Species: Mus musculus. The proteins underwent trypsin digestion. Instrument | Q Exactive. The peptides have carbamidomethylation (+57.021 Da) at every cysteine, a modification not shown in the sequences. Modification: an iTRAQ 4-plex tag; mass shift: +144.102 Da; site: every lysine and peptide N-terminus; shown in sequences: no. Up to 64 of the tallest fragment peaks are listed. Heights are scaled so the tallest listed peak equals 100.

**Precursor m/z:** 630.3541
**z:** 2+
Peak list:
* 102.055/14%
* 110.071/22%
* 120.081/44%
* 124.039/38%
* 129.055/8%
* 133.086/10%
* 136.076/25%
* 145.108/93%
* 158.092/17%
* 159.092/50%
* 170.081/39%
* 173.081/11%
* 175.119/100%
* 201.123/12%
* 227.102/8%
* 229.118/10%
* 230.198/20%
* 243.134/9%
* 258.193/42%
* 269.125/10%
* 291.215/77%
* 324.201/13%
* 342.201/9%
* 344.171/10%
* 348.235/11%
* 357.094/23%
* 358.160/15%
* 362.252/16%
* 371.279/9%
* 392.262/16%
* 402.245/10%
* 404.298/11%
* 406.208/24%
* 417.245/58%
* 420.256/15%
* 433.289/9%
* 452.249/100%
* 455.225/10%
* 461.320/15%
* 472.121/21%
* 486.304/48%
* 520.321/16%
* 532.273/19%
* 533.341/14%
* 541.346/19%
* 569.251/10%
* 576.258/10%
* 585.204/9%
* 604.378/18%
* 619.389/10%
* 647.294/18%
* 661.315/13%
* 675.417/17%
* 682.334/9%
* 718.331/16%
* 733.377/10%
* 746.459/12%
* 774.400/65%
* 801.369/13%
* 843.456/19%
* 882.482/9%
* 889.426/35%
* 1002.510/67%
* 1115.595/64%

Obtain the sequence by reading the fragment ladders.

Precursor m/z 630.3541 at 2+ works out to 1258.694 Da neutral mass.

y series | from C-terminus | start H2O + H+ (19.018):
y1 175.119: +156.101 = R
y3 417.245: +242.126 = possibly E + L/I
y4 532.273: +115.028 = D
y5 661.315: +129.042 = E
y6 774.400: +113.085 = L/I
y7 889.426: +115.026 = D
y8 1002.510: +113.084 = L/I
Last y -> MH+ (whole peptide): 257.19 = L/I with the terminal +144.10

From the N-terminus, the b series, with one proton (1.007) as its origin:
b1 258.193: +257.186 = L/I with the terminal +144.10
b2 371.279: +113.086 = L/I
b3 486.304: +115.025 = D
b? 843.456: +357.152 = a gap, left open
Between the last b ion and the whole peptide (MH+ - H2O): 398.23 = a gap, left open

Sequence with mass gaps: LLDLED<gap 242.126>R. Mass does not tell L from I, so L stands for either.

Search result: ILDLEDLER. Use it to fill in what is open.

242.126: LE, 242.127 by calculation
Peptide mass: 1258.689 Da (calculated).

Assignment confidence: confident
Peak identities: immonium E 102.055; tag ion 145.108; y1-NH3+ 158.092; y1+ 175.119; a1+ 230.198; b1+ 258.193; LDL internal 342.201; DLE internal 358.160; b2+ 371.279; y3+ 417.245; b3+ 486.304; y4+ 532.273; y5+ 661.315; y6+ 774.400; b6+ 843.456; y7+ 889.426; y8+ 1002.510